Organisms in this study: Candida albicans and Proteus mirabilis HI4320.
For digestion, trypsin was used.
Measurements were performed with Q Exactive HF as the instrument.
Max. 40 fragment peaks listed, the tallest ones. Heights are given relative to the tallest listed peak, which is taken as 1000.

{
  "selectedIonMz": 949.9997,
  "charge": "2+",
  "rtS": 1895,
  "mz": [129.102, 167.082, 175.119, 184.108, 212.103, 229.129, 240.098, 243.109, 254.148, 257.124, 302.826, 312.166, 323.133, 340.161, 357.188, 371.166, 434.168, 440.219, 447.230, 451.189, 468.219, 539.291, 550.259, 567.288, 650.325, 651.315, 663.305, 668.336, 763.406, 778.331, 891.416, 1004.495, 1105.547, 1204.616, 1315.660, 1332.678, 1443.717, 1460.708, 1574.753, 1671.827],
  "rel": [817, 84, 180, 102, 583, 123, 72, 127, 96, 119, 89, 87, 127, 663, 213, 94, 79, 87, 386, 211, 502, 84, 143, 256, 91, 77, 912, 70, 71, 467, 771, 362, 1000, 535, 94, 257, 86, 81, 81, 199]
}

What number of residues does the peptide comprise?
17 residues in total.

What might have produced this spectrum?
VKPNQQVTIIDSEGNTR
ID confidence: 0.99

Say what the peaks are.
ion	m/z
y1	175.119
internal PN-CO	184.108
internal PN	212.103
internal QQ-CO	229.129
internal NQ	243.109
internal QQ	257.124
internal PNQ	340.161
internal NQQ	371.166
y4	447.230
internal PNQQ	468.219
internal PNQQV	567.288
y6	663.305
internal PNQQVT	668.336
y7	778.331
y8	891.416
y9	1004.495
y10	1105.547
y11	1204.616
y12	1332.678
y13-NH3	1443.717
y15	1671.827

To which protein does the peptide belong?
Large ribosomal subunit assembly factor BipA (typA, B4EZC1, Proteus mirabilis), residues 231 to 247.

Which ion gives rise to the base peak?
The ion at m/z 1105.547 is y10, corresponding to the last 10 residues (TIIDSEGNTR), charge 1+.

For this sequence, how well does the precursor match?
The calculated m/z comes out at 950.0002, for an error of -0.5 ppm.